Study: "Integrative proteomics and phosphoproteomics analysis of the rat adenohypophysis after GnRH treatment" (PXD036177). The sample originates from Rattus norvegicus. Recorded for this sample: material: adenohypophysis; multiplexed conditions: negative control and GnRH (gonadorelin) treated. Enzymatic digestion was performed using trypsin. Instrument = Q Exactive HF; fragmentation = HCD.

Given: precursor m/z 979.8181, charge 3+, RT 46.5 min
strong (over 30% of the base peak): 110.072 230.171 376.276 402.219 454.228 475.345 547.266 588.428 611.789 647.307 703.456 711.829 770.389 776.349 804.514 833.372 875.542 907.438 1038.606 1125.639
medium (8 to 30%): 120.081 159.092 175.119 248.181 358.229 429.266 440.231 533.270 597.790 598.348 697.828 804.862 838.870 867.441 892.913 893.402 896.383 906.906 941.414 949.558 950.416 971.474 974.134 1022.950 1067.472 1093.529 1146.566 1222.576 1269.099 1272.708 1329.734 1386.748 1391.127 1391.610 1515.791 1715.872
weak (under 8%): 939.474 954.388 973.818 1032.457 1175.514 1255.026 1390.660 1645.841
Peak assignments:
mz,ion
376.276,y1 +K(tmt)
475.345,y2 +V
588.428,y3 +L
703.456,y4 +D
875.542,y6 +AT
1038.606,y7 +Y
1125.639,y8 +S
1272.708,y9 +F
1329.734,y10 +G
1386.748,y11 +G
1515.791,y12 +E
1715.872,y14 +AE
402.219,b2 +(tmt)-GD
770.389,b6
454.228,b7^2 +H
1093.529,b8 +W
547.266,b8^2
1222.576,b9 +E
611.789,b9^2
647.307,b10^2 +A
711.829,b11^2 +E
776.349,b12^2 +E
804.862,b13^2 +G
833.372,b14^2 +G
906.906,b15^2 +F
950.416,b16^2 +S
1067.472,b18^2 +YA
1175.514,b20^2 +TD
429.266,y6-H2O^2
941.414,b16-H2O^2
1022.950,b17-H2O^2
973.818,parent-H2O^3
974.134,parent-NH3^3
110.072,H immonium
120.081,F immonium
159.092,W immonium
230.171,whole tag
Best hit: (tmt)-GDPVGDHWEAEEGGFSYATDLVK(tmt), very high
PTMs: a TMT 6/10/11-plex tag on the N-terminus and a TMT 6/10/11-plex tag on K23; Molecular formula: C126[13C]8H195N29[15N]2O43; Calculated monoisotopic mass: 2936.4234 Da; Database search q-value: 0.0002; Observed mass: 2936.432 Da